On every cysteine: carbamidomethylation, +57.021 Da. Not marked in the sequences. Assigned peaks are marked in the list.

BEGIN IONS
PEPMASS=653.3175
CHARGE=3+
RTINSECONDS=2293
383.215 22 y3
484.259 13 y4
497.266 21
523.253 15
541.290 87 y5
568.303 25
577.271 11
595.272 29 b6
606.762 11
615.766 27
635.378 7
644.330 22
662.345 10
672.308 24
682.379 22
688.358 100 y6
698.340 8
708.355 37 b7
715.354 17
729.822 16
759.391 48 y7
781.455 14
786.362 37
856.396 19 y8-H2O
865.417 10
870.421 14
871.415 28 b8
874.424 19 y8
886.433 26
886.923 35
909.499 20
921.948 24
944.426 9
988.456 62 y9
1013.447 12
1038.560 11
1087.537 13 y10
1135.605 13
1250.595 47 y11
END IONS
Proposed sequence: LASLADLYVNDAFGTAHR, carrying an aluminium ion in place of three protons (+23.958 Da) at an undetermined site
Match probability: 90%

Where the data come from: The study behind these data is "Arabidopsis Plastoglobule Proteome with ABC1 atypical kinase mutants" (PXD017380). Sample source (organism): Arabidopsis thaliana. Experimental condition: strain: Col-0; time: 2.5 weeks growth; medium: soil, 16 hour photoperiod. Digestion protease: trypsin. Which instrument? Q Exactive.